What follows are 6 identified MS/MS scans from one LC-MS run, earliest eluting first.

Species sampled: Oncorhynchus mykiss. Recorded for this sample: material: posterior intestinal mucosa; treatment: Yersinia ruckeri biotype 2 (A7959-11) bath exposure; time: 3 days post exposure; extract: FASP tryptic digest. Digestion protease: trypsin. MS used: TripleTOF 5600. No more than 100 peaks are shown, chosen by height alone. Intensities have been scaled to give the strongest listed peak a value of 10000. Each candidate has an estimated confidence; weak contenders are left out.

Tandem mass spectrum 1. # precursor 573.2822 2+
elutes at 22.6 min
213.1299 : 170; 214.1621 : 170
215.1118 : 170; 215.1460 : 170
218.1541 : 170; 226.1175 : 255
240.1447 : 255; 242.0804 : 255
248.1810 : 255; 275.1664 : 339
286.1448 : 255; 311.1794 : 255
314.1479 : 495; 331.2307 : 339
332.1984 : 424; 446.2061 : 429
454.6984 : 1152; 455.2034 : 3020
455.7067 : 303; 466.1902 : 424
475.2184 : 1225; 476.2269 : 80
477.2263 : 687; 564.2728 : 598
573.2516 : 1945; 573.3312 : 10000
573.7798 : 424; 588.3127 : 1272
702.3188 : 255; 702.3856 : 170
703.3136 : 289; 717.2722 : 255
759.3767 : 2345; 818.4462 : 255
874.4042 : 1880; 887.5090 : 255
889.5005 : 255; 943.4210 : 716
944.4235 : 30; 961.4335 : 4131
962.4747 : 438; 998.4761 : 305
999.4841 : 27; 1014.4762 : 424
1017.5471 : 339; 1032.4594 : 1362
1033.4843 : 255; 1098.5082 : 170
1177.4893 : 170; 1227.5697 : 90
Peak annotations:
  588.3127 y5
  759.3767 y7 +GN
  874.4042 y8 +D
  961.4335 y9 +S
  1032.4594 y10 +A
  286.1448 y5-NH3^2
  943.4210 y9-H2O
  1014.4762 y10-H2O
  564.2728 precursor-H2O^2
  944.4235 y9-H2O M+1
Best match: LASDGNINADR (0.99)

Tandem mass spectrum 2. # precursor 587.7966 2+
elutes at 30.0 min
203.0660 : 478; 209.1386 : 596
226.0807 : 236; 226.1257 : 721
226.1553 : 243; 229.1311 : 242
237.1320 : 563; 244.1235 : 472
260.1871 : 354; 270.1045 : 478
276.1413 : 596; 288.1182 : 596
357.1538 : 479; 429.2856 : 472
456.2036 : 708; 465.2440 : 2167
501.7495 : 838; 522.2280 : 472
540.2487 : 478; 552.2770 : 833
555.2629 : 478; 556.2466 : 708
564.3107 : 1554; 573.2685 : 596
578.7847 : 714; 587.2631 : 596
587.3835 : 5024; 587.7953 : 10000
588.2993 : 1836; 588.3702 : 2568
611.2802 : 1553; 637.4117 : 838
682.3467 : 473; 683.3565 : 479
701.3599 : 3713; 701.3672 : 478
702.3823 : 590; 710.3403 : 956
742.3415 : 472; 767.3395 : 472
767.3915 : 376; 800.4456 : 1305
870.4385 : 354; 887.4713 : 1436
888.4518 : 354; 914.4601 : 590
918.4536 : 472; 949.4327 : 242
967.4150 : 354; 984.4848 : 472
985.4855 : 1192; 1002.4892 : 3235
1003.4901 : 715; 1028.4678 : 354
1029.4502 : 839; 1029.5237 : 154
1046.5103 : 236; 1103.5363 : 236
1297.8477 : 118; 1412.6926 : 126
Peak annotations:
  465.2440 y4
  564.3107 y5 +V
  701.3672 y6 +H
  800.4456 y7 +V
  887.4713 y8 +S
  1002.4892 y9 +D
  501.7495 y9^2
  1103.5363 y10 +T
  552.2770 y10^2
  288.1182 b3 +ATD
  611.2802 b6 +SVH
  710.3403 b7 +V
  1028.4678 b10 +GFN
  244.1235 y2-NH3
  870.4385 y8-NH3
  984.4848 y9-H2O
  985.4855 y9-NH3
  270.1045 b3-H2O
  456.2036 b5-H2O
  682.3467 a7
  578.7847 precursor-H2O^2
  587.7953 precursor^2
  203.0660 int(DS)
  209.1386 int(VH-CO)
  237.1320 int(VH)
  588.2993 precursor^2 M+1
  1003.4901 y9 M+1
Best match: ATDSVHVGFNK (0.99)

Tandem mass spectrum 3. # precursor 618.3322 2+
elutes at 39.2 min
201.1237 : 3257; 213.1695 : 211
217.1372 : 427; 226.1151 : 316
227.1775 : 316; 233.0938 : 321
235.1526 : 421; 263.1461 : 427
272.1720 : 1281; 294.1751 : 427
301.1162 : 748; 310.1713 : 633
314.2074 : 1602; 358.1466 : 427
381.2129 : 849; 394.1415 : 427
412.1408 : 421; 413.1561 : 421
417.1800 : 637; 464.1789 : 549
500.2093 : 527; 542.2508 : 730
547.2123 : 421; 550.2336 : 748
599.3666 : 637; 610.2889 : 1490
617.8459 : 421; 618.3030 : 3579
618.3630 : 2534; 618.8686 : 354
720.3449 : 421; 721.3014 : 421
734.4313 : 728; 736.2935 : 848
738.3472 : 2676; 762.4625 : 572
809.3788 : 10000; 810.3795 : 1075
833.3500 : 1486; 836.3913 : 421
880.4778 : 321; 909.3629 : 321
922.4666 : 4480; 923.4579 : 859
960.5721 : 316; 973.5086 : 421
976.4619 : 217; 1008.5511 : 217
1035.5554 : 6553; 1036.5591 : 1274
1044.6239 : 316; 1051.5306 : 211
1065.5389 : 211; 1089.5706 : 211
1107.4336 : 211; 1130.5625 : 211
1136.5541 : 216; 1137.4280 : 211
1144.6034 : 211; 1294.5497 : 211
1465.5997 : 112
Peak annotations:
  310.1713 y2 +YK
  381.2129 y3 +A
  610.2889 y5 +ND
  738.3472 y6 +Q
  809.3788 y7 +A
  922.4666 y8 +I
  1035.5554 y9 +L
  201.1237 b2 +TV
  314.2074 b3 +L
  1089.5706 b10
  720.3449 y6-H2O
  721.3014 y6-NH3
  227.1775 int(LI)
  301.1162 int(NDA)
  464.1789 int(NDAY)
  810.3795 y7 M+1
  1036.5591 y9 M+1
Best match: TVLIAQNDAYK (0.99)

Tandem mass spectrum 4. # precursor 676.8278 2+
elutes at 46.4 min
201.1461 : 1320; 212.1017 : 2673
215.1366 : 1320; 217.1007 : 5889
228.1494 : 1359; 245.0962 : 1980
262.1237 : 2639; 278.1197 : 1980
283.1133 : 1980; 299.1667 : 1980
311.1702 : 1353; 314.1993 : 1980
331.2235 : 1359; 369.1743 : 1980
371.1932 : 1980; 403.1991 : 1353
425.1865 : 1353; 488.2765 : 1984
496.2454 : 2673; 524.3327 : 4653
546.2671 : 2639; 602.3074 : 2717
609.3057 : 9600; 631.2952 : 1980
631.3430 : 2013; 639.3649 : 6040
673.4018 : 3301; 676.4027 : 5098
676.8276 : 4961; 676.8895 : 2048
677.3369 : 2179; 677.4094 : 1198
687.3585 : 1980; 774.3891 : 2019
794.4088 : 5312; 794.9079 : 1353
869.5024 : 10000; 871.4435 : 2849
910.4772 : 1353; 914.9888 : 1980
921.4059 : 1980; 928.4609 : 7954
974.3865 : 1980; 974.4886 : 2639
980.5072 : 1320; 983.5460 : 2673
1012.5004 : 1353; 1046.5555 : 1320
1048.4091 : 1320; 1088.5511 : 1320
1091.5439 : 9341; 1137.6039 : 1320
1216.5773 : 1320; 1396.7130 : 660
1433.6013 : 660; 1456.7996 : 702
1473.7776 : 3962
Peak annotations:
  524.3327 y4
  639.3649 y5 +D
  871.4435 y7 +TM
  928.4609 y8 +G
  1091.5439 y9 +Y
  546.2671 y9^2
  262.1237 b2 +FN
  425.1865 b3 +Y
  910.4772 y8-H2O
  245.0962 b2-NH3
  1048.4091 b9-NH3
  676.8276 precursor^2
Best match: FNYGTMDHVIR (0.99)

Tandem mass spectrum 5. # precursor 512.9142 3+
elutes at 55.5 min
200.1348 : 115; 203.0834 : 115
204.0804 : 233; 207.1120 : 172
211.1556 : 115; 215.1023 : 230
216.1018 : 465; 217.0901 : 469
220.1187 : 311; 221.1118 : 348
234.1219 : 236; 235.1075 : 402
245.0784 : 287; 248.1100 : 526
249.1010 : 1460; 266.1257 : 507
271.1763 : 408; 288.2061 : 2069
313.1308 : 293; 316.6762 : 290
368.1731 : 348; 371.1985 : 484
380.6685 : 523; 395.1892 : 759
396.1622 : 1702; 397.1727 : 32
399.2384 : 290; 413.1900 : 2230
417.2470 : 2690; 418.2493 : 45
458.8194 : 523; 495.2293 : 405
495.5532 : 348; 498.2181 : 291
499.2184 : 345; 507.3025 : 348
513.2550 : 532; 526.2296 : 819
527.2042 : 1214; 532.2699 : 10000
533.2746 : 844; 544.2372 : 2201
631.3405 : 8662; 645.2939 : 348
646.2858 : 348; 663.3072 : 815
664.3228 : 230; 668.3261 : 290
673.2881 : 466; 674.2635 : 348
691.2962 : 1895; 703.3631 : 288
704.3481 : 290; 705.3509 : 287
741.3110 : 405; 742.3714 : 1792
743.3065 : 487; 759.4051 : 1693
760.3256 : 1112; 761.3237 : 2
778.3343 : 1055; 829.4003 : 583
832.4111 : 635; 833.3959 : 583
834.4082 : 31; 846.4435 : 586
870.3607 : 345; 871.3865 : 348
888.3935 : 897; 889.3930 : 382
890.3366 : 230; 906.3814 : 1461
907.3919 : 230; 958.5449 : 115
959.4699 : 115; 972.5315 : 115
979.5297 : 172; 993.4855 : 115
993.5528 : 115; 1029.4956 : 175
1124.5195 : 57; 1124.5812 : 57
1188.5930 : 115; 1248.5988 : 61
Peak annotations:
  288.2061 y2 +LR
  417.2470 y3 +E
  532.2699 y4 +D
  631.3405 y5 +V
  759.4051 y6 +Q
  846.4435 y7 +S
  993.4855 y8 +F
  1124.5195 y9 +M
  266.1257 b2 +QH
  413.1900 b3 +F
  544.2372 b4 +M
  691.2962 b5 +F
  778.3343 b6 +S
  906.3814 b7 +Q
  271.1763 y2-NH3
  399.2384 y3-H2O
  742.3714 y6-NH3
  371.1985 y6-H2O^2
  829.4003 y7-NH3
  248.1100 b2-H2O
  249.1010 b2-NH3
  395.1892 b3-H2O
  396.1622 b3-NH3
  526.2296 b4-H2O
  527.2042 b4-NH3
  673.2881 b5-H2O
  674.2635 b5-NH3
  760.3256 b6-H2O
  380.6685 b6-H2O^2
  888.3935 b7-H2O
  663.3072 a5
  207.1120 int(FS-CO)
  215.1023 int(VD)
  235.1075 int(FS)
  245.0784 int(DE)
  418.2493 y3 M+1
  533.2746 y4 M+1
  761.3237 b6-H2O M+1
  889.3930 b7-H2O M+1
  907.3919 b7 M+1
Best match: QHFMFSQVDELR (0.99)
From protein: unspecific monooxygenase (LOC110489891, A0A8C7VI77)

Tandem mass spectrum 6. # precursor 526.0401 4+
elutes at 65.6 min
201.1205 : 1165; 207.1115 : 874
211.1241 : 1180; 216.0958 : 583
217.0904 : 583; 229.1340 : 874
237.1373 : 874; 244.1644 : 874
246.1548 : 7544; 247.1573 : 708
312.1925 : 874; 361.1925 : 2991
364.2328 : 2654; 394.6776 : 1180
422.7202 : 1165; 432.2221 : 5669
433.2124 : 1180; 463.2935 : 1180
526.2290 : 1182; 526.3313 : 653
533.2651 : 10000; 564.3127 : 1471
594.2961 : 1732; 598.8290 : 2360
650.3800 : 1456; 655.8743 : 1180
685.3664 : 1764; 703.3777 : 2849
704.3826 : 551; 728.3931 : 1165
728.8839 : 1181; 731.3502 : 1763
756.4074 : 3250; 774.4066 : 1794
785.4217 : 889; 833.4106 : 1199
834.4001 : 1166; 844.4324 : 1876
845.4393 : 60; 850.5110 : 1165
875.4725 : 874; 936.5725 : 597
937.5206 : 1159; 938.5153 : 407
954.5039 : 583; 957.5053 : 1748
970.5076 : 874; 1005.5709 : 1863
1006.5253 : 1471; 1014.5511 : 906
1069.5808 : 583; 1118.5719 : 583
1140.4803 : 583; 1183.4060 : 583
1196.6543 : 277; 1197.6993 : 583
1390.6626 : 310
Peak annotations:
  246.1548 y2 +AR
  432.2221 y4 +AD
  533.2651 y5 +T
  703.3777 y7 +GL
  774.4066 y8 +A
  364.2328 b3 +ILH
  463.2935 b4 +V
  844.4324 b7 +DEH
  422.7202 b7^2
  957.5053 b8 +I
  1014.5511 b9 +G
  564.3127 b10^2 +I
  728.3931 b14^2
  229.1340 y2-NH3
  685.3664 y7-H2O
  756.4074 y8-H2O
  1069.5808 y11-H2O
  1196.6543 b11-H2O
  598.8290 b11-H2O^2
  201.1205 int(IS)
  247.1573 y2 M+1
  704.3826 y7 M+1
  845.4393 b7 M+1
Best match: ILHVDEHIGISIAGLTADAR (0.99)